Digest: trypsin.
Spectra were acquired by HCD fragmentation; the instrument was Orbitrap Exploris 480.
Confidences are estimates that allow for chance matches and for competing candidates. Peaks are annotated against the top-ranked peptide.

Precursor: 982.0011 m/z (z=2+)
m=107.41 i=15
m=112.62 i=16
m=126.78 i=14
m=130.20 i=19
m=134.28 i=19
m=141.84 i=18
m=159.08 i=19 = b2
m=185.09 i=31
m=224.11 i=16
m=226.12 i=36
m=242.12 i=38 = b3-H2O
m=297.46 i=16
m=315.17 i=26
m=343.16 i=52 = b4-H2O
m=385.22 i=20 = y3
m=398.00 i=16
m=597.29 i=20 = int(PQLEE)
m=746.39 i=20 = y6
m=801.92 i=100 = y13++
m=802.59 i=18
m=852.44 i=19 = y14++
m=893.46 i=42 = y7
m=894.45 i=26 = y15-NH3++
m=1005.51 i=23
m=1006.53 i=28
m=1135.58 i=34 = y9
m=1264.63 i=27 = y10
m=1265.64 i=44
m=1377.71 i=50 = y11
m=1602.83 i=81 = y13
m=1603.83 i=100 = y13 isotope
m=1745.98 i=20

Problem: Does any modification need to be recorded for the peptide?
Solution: No, nothing to report.

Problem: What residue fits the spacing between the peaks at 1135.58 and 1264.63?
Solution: Observed difference: 129.05. Matching residue: glutamate (E). Residue mass: 129.04.

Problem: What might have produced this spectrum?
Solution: GTTTPQLEEIFFDVTHK
Conf.: firm, 99%

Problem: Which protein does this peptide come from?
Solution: Dissimilatory-type sulfite reductase subunit alpha (dsrA, A0A4P6I528, Solidesulfovibrio carbinolicus), residues 143 to 159.

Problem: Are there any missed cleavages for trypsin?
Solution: Count: 0.